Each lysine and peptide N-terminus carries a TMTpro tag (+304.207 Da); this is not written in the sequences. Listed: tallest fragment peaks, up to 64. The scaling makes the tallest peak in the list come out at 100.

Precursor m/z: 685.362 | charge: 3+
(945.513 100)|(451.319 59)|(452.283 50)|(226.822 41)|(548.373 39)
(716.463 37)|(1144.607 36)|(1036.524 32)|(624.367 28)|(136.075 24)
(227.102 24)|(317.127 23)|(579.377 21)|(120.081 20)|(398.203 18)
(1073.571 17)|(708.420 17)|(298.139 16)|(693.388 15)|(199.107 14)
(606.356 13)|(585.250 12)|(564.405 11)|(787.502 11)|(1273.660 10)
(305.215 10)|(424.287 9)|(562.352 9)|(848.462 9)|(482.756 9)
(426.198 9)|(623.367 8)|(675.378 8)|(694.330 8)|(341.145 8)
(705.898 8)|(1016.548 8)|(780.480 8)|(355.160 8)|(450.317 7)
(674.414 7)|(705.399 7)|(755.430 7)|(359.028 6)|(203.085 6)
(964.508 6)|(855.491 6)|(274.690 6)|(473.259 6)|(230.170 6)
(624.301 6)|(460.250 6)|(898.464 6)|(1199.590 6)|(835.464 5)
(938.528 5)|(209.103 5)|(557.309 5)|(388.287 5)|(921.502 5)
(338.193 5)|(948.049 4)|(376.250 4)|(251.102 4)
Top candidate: FPGSLDDYFEQK (0.99)
Chemical formula: C83[13C]14H142N16[15N]4O28; Cleavages seen: 9 of 11; Protein match: ABC transporter, ATP-binding protein (Bd3566, Q6MHH8); Taxon: Bdellovibrio bacteriovorus; Precursor neutral mass: 2053.064 Da; Order not fixed by the main ion series: P2-G3, L5-D6
Identified fragments: {"451.319": "y1", "579.377": "y2", "708.420": "y3", "855.491": "y4", "452.283": "b1", "606.356": "b3", "693.388": "b4", "921.502": "b6", "1036.524": "b7", "1199.590": "b8", "562.352": "y2-NH3", "675.378": "b4-H2O", "424.287": "a1", "585.250": "internal PGSLDD", "120.081": "immonium F", "136.075": "immonium Y", "305.215": "whole tag"}

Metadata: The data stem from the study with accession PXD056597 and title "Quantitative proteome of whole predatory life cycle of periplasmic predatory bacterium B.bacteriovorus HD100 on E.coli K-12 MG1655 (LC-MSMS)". Species of origin: Bdellovibrio bacteriovorus HD100. Sample details: strain: HD100 and K-12 MG1655; material: cell pellet; genotype: wild type; medium: Ca/HEPES buffer. The proteins had been digested by trypsin. Instrument: Orbitrap Fusion Lumos.